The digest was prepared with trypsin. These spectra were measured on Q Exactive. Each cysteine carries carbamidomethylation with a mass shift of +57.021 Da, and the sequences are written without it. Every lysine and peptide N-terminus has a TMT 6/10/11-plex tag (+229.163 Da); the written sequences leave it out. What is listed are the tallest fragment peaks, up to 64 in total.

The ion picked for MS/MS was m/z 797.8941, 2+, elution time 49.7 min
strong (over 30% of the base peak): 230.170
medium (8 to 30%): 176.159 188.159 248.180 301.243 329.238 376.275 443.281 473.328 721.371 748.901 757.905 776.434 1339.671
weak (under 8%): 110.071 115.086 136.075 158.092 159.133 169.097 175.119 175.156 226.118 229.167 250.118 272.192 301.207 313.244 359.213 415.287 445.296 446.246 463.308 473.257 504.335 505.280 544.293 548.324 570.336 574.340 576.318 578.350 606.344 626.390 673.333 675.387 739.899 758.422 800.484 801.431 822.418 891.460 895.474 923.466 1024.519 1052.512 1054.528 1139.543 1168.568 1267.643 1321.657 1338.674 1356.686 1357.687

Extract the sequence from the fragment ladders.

Since the precursor at m/z 797.8941 has charge 2+, its neutral mass is 1593.774 Da.

b ladder, starting at 1.007 for a proton, read from the N-terminus:
b1 329.238: +328.231 = V with the terminal +229.16
b2 443.281: +114.043 = N
b3 606.344: +163.063 = Y
b4 721.371: +115.027 = D
b5 822.418: +101.047 = T
b6 923.466: +101.048 = T
b7 1052.512: +129.046 = E
Gap between the last b ion and the whole peptide (MH+, less water): 524.26 = an unresolved gap

Reading, N- to C-terminus: VNYDTTE<524.26> (unresolved stretches are given as masses).

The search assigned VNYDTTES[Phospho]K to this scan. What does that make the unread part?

524.26: S[Phospho]K[TMT6plex], 524.256 by calculation
The whole peptide comes to 1593.769 Da, against 1593.774 measured.

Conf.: firm, 98%
Annotated peaks:
136.075 → immonium Y
230.170 → tag ion
301.243 → a1
329.238 → b1
376.275 → y1
415.287 → a2
443.281 → b2
445.296 → y2-H3PO4
574.340 → y3-H3PO4
578.350 → a3
606.344 → b3
675.387 → y4-H3PO4
721.371 → b4
748.901 → precursor-H3PO4++
776.434 → y5-H3PO4
822.418 → b5
891.460 → y6-H3PO4
895.474 → a6
923.466 → b6
1024.519 → a7
1052.512 → b7
1054.528 → y7-H3PO4
1168.568 → y8-H3PO4